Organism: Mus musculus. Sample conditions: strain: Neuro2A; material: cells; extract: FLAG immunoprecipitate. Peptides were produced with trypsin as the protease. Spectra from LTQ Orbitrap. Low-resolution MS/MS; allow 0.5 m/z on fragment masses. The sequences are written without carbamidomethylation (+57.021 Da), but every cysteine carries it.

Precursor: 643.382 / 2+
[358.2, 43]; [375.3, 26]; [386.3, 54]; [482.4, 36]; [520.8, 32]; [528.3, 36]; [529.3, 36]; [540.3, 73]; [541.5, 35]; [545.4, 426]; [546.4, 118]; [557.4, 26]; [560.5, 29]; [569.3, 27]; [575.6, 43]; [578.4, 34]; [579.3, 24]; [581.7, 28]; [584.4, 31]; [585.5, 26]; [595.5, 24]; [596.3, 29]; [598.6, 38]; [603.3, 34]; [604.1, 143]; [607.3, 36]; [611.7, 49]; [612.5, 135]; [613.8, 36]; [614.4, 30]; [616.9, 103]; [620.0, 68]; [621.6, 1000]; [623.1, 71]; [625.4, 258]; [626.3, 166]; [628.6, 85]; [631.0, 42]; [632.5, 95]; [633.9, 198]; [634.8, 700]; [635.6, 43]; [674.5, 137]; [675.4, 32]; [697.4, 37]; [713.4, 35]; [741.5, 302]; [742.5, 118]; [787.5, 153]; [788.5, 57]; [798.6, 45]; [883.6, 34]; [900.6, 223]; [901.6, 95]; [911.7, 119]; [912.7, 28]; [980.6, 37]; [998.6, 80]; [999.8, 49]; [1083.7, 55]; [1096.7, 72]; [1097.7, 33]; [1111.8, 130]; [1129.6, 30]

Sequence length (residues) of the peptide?
Number of residues: 12.

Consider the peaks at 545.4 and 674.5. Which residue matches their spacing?
Peak-to-peak difference 129.1; matches glutamate (E), residue mass 129.0.

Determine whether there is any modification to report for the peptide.
Modifications to report: none.

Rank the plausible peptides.
#1 TAGRLLEGLSLR | 99%

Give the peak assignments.
y(3) (375.3); b(4) (386.3); b(5)-NH3 (482.4); y(5)-NH3 (528.3); y(5) (545.4); y(5)+i (546.4); y(10)^2 (557.4); b(6)-NH3 (595.5); b(6) (612.5); precursor-H2O^2 (634.8); y(6) (674.5); y(6)+i (675.4); b(7) (741.5); b(7)+i (742.5); y(7) (787.5); y(7)+i (788.5); b(8) (798.6); y(8) (900.6); y(8)+i (901.6); b(9) (911.7); b(9)+i (912.7); b(10)-H2O (980.6); b(10) (998.6); a(11) (1083.7); y(10)-NH3 (1096.7); y(10)-NH3+i (1097.7); b(11) (1111.8)

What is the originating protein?
PDZ domain-containing protein 8 (Pdzd8, B9EJ80), residues 134 to 145.

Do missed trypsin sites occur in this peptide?
It contains 1, located after R4.

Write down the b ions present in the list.
b4, b6, b7, b8, b9, b10 and b11.